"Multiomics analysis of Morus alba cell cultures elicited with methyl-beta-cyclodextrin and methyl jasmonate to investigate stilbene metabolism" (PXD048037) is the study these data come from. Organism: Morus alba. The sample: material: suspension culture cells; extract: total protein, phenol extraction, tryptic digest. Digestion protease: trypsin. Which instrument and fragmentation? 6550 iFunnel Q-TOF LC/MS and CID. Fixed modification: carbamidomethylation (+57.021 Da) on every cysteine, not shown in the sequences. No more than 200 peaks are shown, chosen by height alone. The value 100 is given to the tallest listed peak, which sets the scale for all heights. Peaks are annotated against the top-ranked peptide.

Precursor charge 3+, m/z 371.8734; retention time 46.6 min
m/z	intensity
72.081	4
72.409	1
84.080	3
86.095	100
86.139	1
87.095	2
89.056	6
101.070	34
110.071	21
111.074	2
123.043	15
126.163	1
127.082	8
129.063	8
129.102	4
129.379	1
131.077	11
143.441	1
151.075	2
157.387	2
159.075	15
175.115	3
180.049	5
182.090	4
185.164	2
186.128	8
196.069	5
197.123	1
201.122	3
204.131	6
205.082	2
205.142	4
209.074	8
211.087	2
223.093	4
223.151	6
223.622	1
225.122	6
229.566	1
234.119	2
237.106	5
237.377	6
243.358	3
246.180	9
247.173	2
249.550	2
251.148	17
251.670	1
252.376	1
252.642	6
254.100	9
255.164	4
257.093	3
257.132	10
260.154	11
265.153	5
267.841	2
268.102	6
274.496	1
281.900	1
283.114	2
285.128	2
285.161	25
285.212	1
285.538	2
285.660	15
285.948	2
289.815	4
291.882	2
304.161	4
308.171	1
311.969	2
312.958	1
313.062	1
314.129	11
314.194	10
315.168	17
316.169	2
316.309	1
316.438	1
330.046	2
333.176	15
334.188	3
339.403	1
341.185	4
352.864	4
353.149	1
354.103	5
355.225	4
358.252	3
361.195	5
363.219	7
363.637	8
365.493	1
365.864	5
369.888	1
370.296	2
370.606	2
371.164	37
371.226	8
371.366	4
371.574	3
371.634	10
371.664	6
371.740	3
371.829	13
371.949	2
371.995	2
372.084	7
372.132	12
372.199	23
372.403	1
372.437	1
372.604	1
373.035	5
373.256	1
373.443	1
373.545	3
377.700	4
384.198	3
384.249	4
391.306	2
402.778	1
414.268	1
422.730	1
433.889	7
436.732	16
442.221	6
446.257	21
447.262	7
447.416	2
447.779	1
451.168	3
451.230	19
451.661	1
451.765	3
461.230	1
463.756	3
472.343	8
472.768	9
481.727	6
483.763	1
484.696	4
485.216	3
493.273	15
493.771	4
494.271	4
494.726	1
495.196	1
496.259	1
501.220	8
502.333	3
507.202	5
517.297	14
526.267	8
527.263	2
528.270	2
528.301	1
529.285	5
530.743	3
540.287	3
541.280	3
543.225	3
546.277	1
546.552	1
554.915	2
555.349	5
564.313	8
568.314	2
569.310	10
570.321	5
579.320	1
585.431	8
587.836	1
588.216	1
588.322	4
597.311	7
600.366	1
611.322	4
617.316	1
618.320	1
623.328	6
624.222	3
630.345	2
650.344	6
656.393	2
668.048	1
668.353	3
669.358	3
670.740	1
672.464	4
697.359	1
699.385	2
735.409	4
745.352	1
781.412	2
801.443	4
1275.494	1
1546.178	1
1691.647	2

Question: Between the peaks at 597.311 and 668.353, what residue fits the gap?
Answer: With a residue mass of 71.037, alanine (A) matches the gap of 71.042.

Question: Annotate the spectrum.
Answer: 204.131 (y2 +GK), 333.176 (y3 +E), 446.257 (y4 +I), 517.297 (y5 +A), 588.322 (y6 +A), 735.409 (y7 +F), 436.732 (y8++ +H), 493.273 (y9++ +L), 352.864 (y10+++ +A), 129.063 (b2 +GA), 526.267 (b5 +LHF), 597.311 (b6 +A), 668.353 (b7 +A), 129.102 (y1-H2O), 315.168 (y3-H2O), 570.321 (y6-H2O), 361.195 (b4-H2O), 650.344 (b7-H2O), 101.070 (a2), 365.864 (prec-H2O+++), 84.080 (K-NH3 immonium), 86.095 (L/I immonium), 110.071 (H immonium), 111.074 (H immonium isotope), 316.169 (y3-H2O isotope), 447.262 (y4 isotope), 493.771 (y9++ isotope), 494.271 (y9++ 2nd isotope)

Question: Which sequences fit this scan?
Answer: GALHFAAIEGK (prob. 0.99)